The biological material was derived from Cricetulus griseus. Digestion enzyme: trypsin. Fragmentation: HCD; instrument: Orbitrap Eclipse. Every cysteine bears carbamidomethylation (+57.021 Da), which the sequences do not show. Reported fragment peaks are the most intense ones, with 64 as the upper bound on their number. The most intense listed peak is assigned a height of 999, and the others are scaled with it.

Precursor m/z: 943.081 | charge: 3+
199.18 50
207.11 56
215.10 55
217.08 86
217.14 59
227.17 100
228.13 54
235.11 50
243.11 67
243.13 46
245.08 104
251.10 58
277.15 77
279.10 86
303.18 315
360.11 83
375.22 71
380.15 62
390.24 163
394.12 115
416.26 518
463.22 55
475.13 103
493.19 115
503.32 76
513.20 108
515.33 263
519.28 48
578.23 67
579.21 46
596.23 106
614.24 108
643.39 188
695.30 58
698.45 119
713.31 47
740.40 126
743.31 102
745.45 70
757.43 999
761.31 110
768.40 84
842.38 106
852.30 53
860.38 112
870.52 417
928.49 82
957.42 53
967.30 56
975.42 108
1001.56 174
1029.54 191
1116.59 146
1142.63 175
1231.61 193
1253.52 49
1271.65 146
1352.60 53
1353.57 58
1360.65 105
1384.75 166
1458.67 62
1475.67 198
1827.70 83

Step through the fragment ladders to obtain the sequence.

At charge 3+, a precursor m/z of 943.081 gives a neutral mass of 2826.221 Da.

y-ion ladder, read starting at the C-terminus, from H2O plus a proton (19.018):
y2 303.18: +284.16 = a gap that could be Q + R
y3 416.26: +113.08 = L/I
y4 515.33: +99.07 = V
y5 643.39: +128.06 = Q
y6 757.43: +114.04 = N
y7 870.52: +113.09 = L/I
y8 1001.56: +131.04 = M
y9 1116.59: +115.03 = D
y10 1231.61: +115.02 = D
y11 1360.65: +129.04 = E
y12 1475.67: +115.02 = D
From the last y ion to the whole peptide (MH+): 1351.56 = a gap of unknown composition

The b ions, taken from the N-terminus, build up from a proton (1.007):
b2 235.11: +234.10 = a gap that could be A + Y, or F + S, or H + P
b4 513.20: +278.09 = a gap that could be D + Y, or F + M, or M + M(+15.99)
b5 614.24: +101.04 = T
b6 761.31: +147.07 = F
b7 860.38: +99.07 = V
b8 975.42: +115.04 = D

Joining the ladders at b 975.42 and y 1475.67: 377.15 = a gap of unknown composition

These steps get as far as <gap 234.10><gap 278.09>TFVD<gap 377.15>DEDDMLNQVL<gap 284.16>, leaving the gaps open. L = Leu or Ile.

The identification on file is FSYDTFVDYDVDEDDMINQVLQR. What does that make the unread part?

- FS: calculated 234.100, observed 234.10
- YD: calculated 278.090, observed 278.09
- YDV: calculated 377.159, observed 377.15
- QR: calculated 284.160, observed 284.16
Whole peptide: calculated 2826.233 Da, measured 2826.221.

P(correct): 99%
Peak labels: y2 = 303.18, y3 = 416.26, y4 = 515.33, y5 = 643.39, y6 = 757.43, y7 = 870.52, y8 = 1001.56, y9 = 1116.59, y10 = 1231.61, y11 = 1360.65, y12 = 1475.67, b2 = 235.11, b4 = 513.20, b5 = 614.24, b6 = 761.31, b7 = 860.38, b8 = 975.42, y6-NH3 = 740.40, y12-NH3 = 1458.67, b5-H2O = 596.23, b6-H2O = 743.31, b7-H2O = 842.38, a2 = 207.11, int. VD = 215.10, int. DT = 217.08, int. IN = 228.13, int. NQ = 243.11, int. DE = 245.08, int. SY = 251.10, int. YD = 279.10, int. DED = 360.11, int. DYD = 394.12, int. DTFV = 463.22, int. DEDD = 475.13, int. VDYD = 493.19
Probably co-isolated: LLYLLELTDDPIIVEK/2 at m/z 944.04, with b2 = 227.17, y3 = 375.22, b3 = 390.24, b4 = 503.32, y6 = 698.45, b6 = 745.45, y9 = 1029.54, y10 = 1142.63